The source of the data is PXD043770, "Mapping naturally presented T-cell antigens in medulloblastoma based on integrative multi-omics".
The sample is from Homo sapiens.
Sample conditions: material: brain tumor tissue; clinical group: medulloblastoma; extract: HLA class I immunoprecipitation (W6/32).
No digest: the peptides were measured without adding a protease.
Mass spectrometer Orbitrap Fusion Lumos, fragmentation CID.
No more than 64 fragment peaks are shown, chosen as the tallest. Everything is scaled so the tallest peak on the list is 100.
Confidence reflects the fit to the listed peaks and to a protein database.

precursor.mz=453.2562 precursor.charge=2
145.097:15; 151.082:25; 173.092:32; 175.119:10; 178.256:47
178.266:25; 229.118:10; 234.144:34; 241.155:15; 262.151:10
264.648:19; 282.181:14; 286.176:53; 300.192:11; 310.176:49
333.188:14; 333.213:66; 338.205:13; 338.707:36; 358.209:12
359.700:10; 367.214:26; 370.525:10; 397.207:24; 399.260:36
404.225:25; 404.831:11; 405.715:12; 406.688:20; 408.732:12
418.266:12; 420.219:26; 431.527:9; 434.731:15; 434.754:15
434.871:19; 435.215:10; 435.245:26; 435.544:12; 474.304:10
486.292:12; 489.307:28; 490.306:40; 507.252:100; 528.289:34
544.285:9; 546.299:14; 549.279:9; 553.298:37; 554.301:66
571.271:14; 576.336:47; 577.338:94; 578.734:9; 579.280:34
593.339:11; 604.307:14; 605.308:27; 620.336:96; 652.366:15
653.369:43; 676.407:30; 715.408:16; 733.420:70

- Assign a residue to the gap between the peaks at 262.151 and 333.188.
  Between the peaks lies a gap of 71.037, matching alanine (A), for which the residue mass is 71.037.

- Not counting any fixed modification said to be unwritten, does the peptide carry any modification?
  Modifications to report: none.

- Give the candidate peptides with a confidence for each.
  {"TAILSSASR": 0.99}

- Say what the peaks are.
  y1 (175.12); y2 (262.15); y3 (333.19); y4 (420.22); y5 (507.25); y6 (620.34); y7 (733.42); y7(2+) (367.21); b2 (173.09); b3 (286.18); b4 (399.26); b5 (486.29); y7-H2O (715.41); y7-H2O(2+) (358.21); a2 (145.10)